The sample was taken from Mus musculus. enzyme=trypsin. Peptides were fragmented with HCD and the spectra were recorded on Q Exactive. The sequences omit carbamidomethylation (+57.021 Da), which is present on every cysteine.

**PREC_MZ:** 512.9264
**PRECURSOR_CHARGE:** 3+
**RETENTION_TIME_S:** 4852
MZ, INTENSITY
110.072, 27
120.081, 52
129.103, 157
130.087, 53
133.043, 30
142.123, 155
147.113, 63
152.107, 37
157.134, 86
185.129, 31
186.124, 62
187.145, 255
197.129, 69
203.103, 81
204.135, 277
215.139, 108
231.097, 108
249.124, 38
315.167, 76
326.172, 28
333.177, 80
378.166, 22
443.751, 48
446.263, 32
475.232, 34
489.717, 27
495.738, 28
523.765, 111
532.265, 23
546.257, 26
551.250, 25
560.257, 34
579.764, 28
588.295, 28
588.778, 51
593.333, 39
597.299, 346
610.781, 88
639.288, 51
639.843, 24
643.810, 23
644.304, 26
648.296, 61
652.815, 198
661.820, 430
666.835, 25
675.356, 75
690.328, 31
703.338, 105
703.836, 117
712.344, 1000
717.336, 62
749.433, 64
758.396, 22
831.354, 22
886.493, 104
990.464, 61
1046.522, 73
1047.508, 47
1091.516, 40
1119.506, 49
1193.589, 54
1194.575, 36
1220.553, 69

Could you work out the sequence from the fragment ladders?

Neutral mass 1535.757 Da (precursor m/z 512.9264, 3+).

Reading from the C-terminal end, the y series starts at water plus a proton (19.018):
y1 147.113: +128.095 = K
y2 204.135: +57.022 = G
y3 333.177: +129.042 = E
y4 446.263: +113.086 = L/I
y5 593.333: +147.070 = F
y6 749.433: +156.100 = R
y7 886.493: +137.060 = H
y8 1046.522: +160.029 = C(+57.02)
y9 1193.589: +147.067 = F
From the last y ion to the intact peptide (MH+): 343.18 = a stretch that the mass alone does not identify

b series, N-terminal end first, starting from the mass of a proton (1.007):
b2 215.139: +214.132 = a gap that could be L/I + T
b ion 1091.516: +876.377 = a stretch that the mass alone does not identify

Joining the ladders at b 215.139 and y 1193.589: 129.04 = E

So far the sequence reads {214.132}EFCHRFLEGK, with masses in place of the unread parts. I and L are not distinguished.

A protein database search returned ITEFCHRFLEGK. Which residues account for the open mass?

214.132 = IT (calculated 214.132)
Total: 1535.755 Da calculated, 1535.757 Da from the precursor.

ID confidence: 99%
Assigned peaks: 110.07 Imm-H | 120.08 Imm-F | 129.10 y1-H2O+ | 130.09 y1-NH3+ | 133.04 Imm-C(cam) | 147.11 y1+ | 186.12 y2-H2O+ | 187.15 a2+ | 197.13 b2-H2O+ | 203.10 internal-TE-CO | 204.14 y2+ | 215.14 b2+ | 231.10 internal-TE | 315.17 y3-H2O+ | 326.17 b3-H2O+ | 333.18 y3+ | 378.17 internal-TEF | 443.75 y7++ | 446.26 y4+ | 475.23 y11+++ | 523.77 y8++ | 546.26 b8++ | 588.30 y9-H2O++ | 593.33 y5+ | 597.30 y9++ | 652.82 y10-H2O++ | 661.82 y10++ | 703.34 y11-H2O++ | 703.84 y11-NH3++ | 712.34 y11++ | 749.43 y6+ | 886.49 y7+ | 1046.52 y8+ | 1091.52 b8+ | 1193.59 y9+